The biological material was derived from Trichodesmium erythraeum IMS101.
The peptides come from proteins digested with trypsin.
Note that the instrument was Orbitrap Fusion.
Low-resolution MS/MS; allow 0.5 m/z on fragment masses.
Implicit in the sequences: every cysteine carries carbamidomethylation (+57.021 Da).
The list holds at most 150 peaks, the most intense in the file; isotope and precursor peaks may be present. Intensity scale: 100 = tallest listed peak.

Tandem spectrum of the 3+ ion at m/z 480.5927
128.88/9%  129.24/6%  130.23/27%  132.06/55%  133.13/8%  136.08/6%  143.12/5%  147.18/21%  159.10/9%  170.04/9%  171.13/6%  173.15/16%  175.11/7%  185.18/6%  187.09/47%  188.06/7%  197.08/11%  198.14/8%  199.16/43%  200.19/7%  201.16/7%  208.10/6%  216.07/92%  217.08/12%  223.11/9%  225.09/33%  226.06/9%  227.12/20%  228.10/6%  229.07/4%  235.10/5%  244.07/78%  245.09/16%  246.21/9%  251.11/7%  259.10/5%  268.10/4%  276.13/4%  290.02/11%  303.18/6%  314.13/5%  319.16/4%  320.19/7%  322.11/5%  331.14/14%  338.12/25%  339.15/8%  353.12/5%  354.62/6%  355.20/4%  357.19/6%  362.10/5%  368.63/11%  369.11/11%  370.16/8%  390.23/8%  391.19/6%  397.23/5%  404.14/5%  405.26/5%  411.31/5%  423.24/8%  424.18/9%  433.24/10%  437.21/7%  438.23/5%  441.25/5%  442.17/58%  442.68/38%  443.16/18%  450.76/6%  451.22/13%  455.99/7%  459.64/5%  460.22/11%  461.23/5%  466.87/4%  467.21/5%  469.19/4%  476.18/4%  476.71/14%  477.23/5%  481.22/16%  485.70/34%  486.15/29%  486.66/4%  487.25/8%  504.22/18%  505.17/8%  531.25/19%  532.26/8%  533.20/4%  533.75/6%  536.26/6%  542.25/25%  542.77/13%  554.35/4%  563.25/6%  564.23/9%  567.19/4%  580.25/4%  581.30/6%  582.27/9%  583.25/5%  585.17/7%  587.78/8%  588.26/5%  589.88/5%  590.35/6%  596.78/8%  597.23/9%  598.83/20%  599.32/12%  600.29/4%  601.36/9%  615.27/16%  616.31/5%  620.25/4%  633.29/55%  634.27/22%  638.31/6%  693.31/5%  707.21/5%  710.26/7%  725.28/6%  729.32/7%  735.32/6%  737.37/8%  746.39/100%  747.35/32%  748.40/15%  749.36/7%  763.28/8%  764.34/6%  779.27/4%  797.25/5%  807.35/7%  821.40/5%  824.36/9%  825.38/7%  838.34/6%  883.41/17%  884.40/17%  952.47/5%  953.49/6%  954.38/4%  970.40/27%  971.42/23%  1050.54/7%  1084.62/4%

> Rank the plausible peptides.
GWILSHLENSGVK
Conf.: 99%

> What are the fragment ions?
y1+ (147.18) | imm. W (159.10) | a2+ (216.07) | b2+ (244.07) | y3+ (303.18) | b3+ (357.19) | y4+ (390.23) | y8++ (442.17) | y9++ (485.70) | y5+ (504.22) | y5+ isotope (505.17) | y10++ (542.25) | y11++ (598.83) | y6-H2O+ (615.27) | y6+ (633.29) | y6+ isotope (634.27) | y7+ (746.39) | y7+ isotope (747.35) | b7+ (807.35) | y8+ (883.41) | y9+ (970.40) | b9+ (1050.54)

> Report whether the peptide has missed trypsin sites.
No missed cleavages.

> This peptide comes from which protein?
Aminomethyltransferase (gcvT, Q113P0), residues 138 to 150.

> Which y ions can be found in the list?
y1, y3, y4, y5, y6, y7, y8, y9, y10 and y11.

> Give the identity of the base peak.
For m/z 746.39, the assignment is y7+: the last 7 residues (LENSGVK), charge 1+.